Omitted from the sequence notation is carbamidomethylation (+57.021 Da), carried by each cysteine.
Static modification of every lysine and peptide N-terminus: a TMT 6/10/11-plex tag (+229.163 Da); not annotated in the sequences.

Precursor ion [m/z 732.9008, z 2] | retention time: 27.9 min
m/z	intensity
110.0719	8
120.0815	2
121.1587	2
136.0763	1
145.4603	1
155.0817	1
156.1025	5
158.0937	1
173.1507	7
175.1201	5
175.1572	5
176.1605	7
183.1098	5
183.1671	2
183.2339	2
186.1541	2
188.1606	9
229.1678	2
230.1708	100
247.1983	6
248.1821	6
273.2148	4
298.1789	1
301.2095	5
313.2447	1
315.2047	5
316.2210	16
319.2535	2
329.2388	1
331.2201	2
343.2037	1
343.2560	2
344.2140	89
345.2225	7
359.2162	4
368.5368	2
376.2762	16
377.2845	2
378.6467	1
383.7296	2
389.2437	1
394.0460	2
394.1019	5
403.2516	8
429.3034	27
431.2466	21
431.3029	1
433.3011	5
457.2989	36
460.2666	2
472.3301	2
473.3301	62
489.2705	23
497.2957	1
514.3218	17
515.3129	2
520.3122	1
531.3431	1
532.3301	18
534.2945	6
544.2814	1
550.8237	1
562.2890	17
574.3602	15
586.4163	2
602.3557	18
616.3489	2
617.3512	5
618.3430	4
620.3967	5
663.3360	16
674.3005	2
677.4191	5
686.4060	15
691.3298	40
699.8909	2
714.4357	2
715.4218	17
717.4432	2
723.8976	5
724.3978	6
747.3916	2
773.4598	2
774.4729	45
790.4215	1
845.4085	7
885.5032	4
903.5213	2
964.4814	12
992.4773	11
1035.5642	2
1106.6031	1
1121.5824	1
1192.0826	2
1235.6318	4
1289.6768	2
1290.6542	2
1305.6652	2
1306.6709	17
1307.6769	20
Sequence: NSMEPGFPK
Match probability: 0.99
Could also be: -
Chemical formula: C60[13C]8H107N13[15N]2O18S
Theoretical neutral mass: 1463.7848 Da
Precursor error: +1.5 ppm
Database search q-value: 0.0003
From protein: Stromelysin-1 (MMP3, P08254)
Taxon: Homo sapiens
Measured neutral mass: 1463.787 Da
Residues whose order the peaks leave open: none
Matched peaks:
120.0815,imm. F
155.0817,internal PG
230.1708,intact tag
316.2210,a1+
344.2140,b1+
376.2762,y1+
403.2516,a2+
431.2466,b2+
473.3301,y2+
534.2945,a3+
544.2814,b3-H2O+
562.2890,b3+
620.3967,y3+
663.3360,a4+
674.3005,b4-NH3+
677.4191,y4+
691.3298,b4+
723.8976,prec-H2O++
724.3978,prec-H2O++ 13C
774.4729,y5+
845.4085,b6+
885.5032,y6-H2O+
903.5213,y6+
964.4814,a7+
992.4773,b7+
1121.5824,y8+

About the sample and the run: The sample was prepared from Homo sapiens. Sample conditions: run type: fraction series; material: synovial tissue; mixed groups: rheumatoid arthritis pools and osteoarthritis pools; extract: high pH reversed-phase peptide fraction. Cleaved with trypsin. Note that the data were acquired on Q Exactive with HCD fragmentation.